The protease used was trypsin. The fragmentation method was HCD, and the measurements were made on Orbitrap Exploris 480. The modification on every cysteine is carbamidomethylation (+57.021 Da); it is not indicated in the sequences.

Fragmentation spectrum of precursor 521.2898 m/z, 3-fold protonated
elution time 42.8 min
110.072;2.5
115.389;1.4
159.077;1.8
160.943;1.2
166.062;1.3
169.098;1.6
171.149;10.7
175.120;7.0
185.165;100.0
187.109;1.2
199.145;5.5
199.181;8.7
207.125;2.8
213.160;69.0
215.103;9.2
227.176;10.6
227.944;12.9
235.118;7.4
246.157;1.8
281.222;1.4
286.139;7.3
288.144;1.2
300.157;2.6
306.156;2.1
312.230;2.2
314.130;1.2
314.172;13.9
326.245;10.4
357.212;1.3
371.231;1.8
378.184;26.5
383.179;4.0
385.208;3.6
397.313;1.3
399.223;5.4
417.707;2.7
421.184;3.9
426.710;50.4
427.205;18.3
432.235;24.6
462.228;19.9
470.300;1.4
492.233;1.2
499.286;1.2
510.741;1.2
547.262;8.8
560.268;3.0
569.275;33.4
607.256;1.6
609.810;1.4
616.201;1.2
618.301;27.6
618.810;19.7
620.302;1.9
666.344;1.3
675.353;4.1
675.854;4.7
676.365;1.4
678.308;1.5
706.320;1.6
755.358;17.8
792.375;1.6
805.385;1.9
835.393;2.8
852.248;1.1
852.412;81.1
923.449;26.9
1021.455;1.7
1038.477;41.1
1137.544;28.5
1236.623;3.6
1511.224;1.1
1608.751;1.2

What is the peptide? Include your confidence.
- VLLVVDAPHADWAR (prob. 0.99)

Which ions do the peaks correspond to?
185.165	a2
852.412	y7
213.160	b2
426.710	y7^2+
1038.477	y9
569.275	y10^2+
1137.544	y10
618.301	y5
923.449	y8
378.184	y6^2+
432.235	y3
462.228	y8^2+
618.810	y11^2+
755.358	y6
314.172	VVD internal
171.149	VV-CO internal
227.176	LL internal
326.245	b3
215.103	VD internal
547.262	y4
199.181	LL-CO internal
235.118	PH internal
286.139	VDA internal
175.120	y1
199.145	VV internal
675.854	y12^2+ M+1
675.353	y12^2+
421.184	DAPH internal
385.208	VVDA internal
1236.623	y11
560.268	y10-H2O^2+
835.393	y7-NH3
207.125	PH-CO internal
417.707	y7-H2O^2+
110.072	H immonium
312.230	LVV internal
306.156	APH internal
246.157	y2
1021.455	y9-NH3
169.098	AP internal
609.810	y11-H2O^2+
666.344	y12-H2O^2+
187.109	VD-CO internal
510.741	y9-H2O^2+